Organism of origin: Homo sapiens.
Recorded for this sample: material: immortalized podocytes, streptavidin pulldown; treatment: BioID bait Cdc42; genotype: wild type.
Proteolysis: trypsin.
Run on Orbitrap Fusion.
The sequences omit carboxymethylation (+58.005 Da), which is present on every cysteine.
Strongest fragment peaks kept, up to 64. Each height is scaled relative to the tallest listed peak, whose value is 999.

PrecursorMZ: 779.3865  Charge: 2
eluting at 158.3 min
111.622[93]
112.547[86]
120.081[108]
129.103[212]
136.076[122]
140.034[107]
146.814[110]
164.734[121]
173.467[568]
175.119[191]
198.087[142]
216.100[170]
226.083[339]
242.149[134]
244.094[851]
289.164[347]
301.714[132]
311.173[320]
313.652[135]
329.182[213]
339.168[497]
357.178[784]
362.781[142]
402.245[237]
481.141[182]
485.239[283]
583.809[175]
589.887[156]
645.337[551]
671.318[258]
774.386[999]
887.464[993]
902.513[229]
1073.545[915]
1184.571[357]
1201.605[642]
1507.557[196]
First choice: (+27.99)-NTIQWLENELNR [85%]
PTMs: formylation on the N-terminus; Chemical formula: C67H104N20O23; Monoisotopic mass: 1556.7583 Da; Error: +0.1 ppm; Matched intensity: 72%; Backbone bonds with an ion: 9 of 11; Protein match: Kinesin-1 heavy chain (KIF5B, P33176); Position in protein: 356-367; Residues whose order the peaks leave open: N1-T2, N8-E9
What each peak is:
ion	m/z
y1	175.12
a2	216.10
b2-H2O	226.08
internal IQ	242.15
b2	244.09
y2	289.16
a3	329.18
b3-H2O	339.17
b3	357.18
y3	402.25
b4	485.24
y5	645.34
b5	671.32
y6	774.39
y7	887.46
y8	1073.55
y9-NH3	1184.57
y9	1201.61